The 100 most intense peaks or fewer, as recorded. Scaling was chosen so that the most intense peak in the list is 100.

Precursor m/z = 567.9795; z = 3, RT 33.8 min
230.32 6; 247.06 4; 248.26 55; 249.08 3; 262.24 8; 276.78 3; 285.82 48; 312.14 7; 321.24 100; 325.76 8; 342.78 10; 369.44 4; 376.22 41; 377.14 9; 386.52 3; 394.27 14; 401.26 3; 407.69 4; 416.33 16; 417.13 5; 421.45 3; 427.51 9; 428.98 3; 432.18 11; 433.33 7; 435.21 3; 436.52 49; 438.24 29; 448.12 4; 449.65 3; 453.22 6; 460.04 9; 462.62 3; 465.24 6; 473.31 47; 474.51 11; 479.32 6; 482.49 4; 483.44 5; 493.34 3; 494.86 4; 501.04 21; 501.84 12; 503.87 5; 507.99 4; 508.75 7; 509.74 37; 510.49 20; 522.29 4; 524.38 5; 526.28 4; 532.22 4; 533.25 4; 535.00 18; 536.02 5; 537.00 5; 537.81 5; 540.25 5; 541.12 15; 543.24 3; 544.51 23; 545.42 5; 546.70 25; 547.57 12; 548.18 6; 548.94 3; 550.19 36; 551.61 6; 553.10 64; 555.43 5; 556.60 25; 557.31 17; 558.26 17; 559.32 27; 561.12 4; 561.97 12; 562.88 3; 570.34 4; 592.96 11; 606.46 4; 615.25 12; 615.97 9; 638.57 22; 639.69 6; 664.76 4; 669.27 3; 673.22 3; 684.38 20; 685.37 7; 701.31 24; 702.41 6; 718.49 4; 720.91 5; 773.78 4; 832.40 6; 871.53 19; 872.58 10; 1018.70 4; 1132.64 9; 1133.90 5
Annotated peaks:
376.22	y(1) +K[TMT6plex]
473.31	y(2) +P
570.34	y(3) +P
285.82	y(3)²⁺
684.38	y(4) +N
342.78	y(4)²⁺
416.33	y(5)²⁺ +M[Oxidation]
701.31	b(4)
871.53	b(5) +K[Acetyl]
436.52	b(5)²⁺
509.74	b(6)²⁺ +M[Oxidation]
1132.64	b(7) +N
615.25	b(8)²⁺ +P
432.18	a(2)
558.26	b(7)-NH3²⁺ or b(7)-H2O²⁺
561.97	p-H2O³⁺
377.14	y(1) iso1
685.37	y(4) iso1
702.41	b(4) iso1
872.58	b(5) iso1
Best match: [TMT6plex]-DDIQK[Acetyl]M[Oxidation]NPPK[TMT6plex]
Certainty: very strong
Also possible: none close
Molecular formula: C68[13C]8H126N16[15N]2O23S; Precursor mass error: -0.4 ppm; Intensity explained: 33%; Backbone bonds with an ion: 6 of 9; Stretches of unproven order: D1-Q4

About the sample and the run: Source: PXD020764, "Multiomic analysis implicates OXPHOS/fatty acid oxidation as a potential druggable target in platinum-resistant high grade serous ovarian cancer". In terms of species, the sample is from Homo sapiens. Conditions of this sample: material: cells; health: high grade serous ovarian cancer; extract: acetyl-lysine peptide enrichment (acetylome); multiplexed conditions: cell line pairs (platinum-sensitive and resistant), carboplatin 8 h, 24 h or vehicle, plus bridge channel. Proteolysis was carried out with trypsin. Data were collected with CID fragmentation on Orbitrap Fusion. Low-resolution MS/MS; allow 0.5 m/z on fragment masses.